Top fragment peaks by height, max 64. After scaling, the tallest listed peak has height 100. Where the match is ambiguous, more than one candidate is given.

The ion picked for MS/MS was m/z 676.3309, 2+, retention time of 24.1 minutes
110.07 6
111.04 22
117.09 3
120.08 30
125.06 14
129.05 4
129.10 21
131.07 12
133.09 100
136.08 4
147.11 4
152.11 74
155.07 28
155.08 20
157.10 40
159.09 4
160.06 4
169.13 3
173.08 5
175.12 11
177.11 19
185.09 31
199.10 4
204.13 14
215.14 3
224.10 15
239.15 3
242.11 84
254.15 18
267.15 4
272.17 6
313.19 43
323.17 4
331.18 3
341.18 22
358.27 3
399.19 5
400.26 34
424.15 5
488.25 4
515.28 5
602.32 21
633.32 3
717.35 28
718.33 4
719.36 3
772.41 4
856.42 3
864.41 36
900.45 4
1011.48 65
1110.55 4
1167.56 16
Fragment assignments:
147.11: y1
204.13: y2
400.26: y3
515.28: y4
602.32: y5
717.35: y6
864.41: y7
1011.48: y8
1110.55: y9
1167.56: y10
185.09: b2
242.11: b3
341.18: b4
488.25: b5
129.10: y1-18
224.10: b3-18
323.17: b4-18
157.10: a2
313.19: a4
155.08: internal PG
254.15: internal K(+68.03)G
120.08: imm(F)
Sequence: SPGVFFDSDK(+68.03)GK
Est. probability: 0.99
Mods: crotonylation on K10
Calculated mass: 1350.6456 Da
Share of listed intensity explained: 60%
Bond coverage: 10 of 11
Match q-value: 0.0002
Protein's organism: Escherichia coli
Precursor neutral mass: 1350.647 Da
Order not fixed by the main ion series: S1-P2

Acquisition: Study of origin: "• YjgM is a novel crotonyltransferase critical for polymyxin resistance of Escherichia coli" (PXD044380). Species sampled: Escherichia coli. The study asks whether lysine crotonylation occurs in Escherichia coli and how the crotonyltransferase YjgM affects polymyxin resistance through crotonylation of PmrA. Crotonylated peptides were enriched from whole-cell protein digests and analysed by LC-MS/MS. Only one wild-type run is deposited here. Experimental condition: material: whole-cell protein; genotype: wild type; extract: crotonyl-lysine peptide enrichment. Proteolytic enzyme: trypsin. Acquisition: HCD on Q Exactive.